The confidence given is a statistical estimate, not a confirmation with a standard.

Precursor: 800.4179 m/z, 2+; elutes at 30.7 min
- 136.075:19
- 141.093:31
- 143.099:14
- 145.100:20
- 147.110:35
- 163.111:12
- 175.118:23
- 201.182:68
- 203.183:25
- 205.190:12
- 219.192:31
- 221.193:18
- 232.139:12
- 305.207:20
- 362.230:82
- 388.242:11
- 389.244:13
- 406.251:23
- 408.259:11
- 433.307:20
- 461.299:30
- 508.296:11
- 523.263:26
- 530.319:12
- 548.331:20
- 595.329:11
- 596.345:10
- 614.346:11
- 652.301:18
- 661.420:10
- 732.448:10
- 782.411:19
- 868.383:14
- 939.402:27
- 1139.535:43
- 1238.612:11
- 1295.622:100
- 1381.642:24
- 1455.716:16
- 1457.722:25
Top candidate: [iTRAQ8plex]-GVSLASEEYQGR
ID confidence: 0.99
Alternatives: none in contention
Mods: an iTRAQ 8-plex tag on the N-terminus | Chemical formula: C61[13C]7H110N19[15N]O24 | Monoisotopic mass: 1598.8207 Da | Share of listed intensity explained: 40% | Backbone bonds with an ion: 9 of 11 | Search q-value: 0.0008 | Organism: Penaeus vannamei
Assigned peaks:
  136.075 immonium Y
  175.118 y1
  232.139 y2
  362.230 b1
  433.307 a2
  461.299 b2
  523.263 y4
  530.319 b3-H2O
  548.331 b3
  652.301 y5
  661.420 b4
  732.448 b5
  868.383 y7
  939.402 y8
  1139.535 y10
  1238.612 y11

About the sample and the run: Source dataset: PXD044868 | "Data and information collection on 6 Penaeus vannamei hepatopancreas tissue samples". Organism: Penaeus vannamei. The sample: material: hepatopancreas; treatment: white spot syndrome virus infection; time: 12 h post infection. Enzyme: trypsin. Acquired on Q Exactive HF.